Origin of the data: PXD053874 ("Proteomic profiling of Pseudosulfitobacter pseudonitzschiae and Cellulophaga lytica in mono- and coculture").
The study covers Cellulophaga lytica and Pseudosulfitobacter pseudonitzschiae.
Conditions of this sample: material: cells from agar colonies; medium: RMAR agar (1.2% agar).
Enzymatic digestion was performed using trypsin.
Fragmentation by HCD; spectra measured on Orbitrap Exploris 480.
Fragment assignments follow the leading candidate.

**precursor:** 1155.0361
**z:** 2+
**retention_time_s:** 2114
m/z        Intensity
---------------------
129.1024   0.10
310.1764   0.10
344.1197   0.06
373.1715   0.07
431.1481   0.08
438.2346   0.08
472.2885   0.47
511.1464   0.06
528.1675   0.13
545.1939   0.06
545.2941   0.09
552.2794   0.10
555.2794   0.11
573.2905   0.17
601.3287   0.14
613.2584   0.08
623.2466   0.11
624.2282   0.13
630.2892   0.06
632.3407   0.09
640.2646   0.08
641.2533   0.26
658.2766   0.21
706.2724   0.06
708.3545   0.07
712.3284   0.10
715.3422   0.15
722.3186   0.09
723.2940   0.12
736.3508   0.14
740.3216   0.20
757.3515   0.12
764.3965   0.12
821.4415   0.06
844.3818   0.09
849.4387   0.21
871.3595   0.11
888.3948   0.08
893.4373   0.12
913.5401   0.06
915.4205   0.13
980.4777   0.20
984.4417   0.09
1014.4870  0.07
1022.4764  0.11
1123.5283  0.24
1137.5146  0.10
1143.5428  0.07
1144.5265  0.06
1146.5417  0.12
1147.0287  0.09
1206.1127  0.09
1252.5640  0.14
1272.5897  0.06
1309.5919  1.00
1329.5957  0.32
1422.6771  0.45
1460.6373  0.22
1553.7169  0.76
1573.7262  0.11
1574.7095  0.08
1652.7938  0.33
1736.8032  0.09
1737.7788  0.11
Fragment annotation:
310.1764 y2
438.2346 y4
552.2794 y5
715.3422 y6
844.3818 y7
915.4205 y8
1014.4870 y9
1143.5428 y10
1272.5897 y11
1329.5957 y12
1460.6373 y13
1573.7262 y14
1736.8032 y15
373.1715 b3
573.2905 b5
736.3508 b6
849.4387 b7
980.4777 b8
129.1024 y1-H2O
722.3186 y13-NH3 2+
555.2794 b5-H2O
545.2941 a5
708.3545 a6
821.4415 a7
Peptide matches: {"KDESIYLMGEEVAEYNGAYK": "confident"}
Precursor mass error: +0.3 ppm | Cleavages seen: 14 of 19 | Source protein: Pyruvate dehydrogenase (Acetyl-transferring) (Celly_1956, F0RD77) | Protein positions: 20-39 | Observed mass: 2308.058 Da